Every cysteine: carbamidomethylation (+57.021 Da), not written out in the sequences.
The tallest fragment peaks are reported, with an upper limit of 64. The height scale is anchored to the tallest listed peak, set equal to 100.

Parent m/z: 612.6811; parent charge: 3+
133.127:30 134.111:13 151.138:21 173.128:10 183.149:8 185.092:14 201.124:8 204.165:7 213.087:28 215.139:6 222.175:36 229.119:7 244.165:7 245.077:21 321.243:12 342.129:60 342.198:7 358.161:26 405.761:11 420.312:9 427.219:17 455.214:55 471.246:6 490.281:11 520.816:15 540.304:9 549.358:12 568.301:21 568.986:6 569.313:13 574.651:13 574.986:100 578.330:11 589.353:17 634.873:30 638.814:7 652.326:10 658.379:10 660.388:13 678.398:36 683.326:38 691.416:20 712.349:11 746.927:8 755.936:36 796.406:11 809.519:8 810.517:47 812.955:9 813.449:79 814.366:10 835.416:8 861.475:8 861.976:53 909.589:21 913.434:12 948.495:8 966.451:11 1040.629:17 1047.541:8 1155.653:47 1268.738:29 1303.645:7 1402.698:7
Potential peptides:
1. IPDEIIDMVK[Label:2H(4)]EEVVAK[Label:2H(4)] [99%]
Modifications: a SILAC label on K10 and a SILAC label on K16
Explained intensity: 83%
Neutral mass: 1835.021 Da
Order not shown by the fragments: none
Interpreted peaks: y1 (151.138); y2 (222.175); y3 (321.243); y4 (420.312); y5 (549.358); y6 (678.398); y7 (810.517); y7++ (405.761); y8 (909.589); y9 (1040.629); y9++ (520.816); y10 (1155.653); y10++ (578.330); y11 (1268.738); y11++ (634.873); y12++ (691.416); y13++ (755.936); y14++ (813.449); y15++ (861.976); y15+++ (574.986); b4 (455.214); b5 (568.301); b7 (796.406); y1-H2O (133.127); y1-NH3 (134.111); y2-H2O (204.165); y6-H2O (660.388); y13-H2O++ (746.927); a2 (183.149); a4 (427.219); a5 (540.304); int. PD-CO (185.092); int. ID-CO (201.124); int. PD (213.087); int. ID (229.119); int. DE (245.077); int. PDE (342.129); int. DEI (358.161); int. DEII (471.246); int. VK[Label:2H(4)]EE (490.281); int. PDEIID (683.326)

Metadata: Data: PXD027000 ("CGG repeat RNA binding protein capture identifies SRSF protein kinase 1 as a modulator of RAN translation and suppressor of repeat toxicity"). Organism: Homo sapiens. The study captures proteins bound to CGG repeat RNA inside cells to find regulators of repeat-associated non-AUG (RAN) translation in FXTAS. HEK293T cells were SILAC-labelled, with light cells expressing a PP7-tagged AUG-nLuc control RNA, medium cells a CGG100 repeat RNA and heavy cells a GGGGCC70 repeat RNA. Tagged RNAs were pulled down via FLAG-tagged PP7 coat protein under basal conditions or after thapsigargin-induced stress, in two independent experiments. The sample: strain: HEK293T; material: cells; extract: FLAG pull-down of PP7-tagged RNA. Proteolysis was carried out with trypsin. Measured on Orbitrap Fusion (HCD).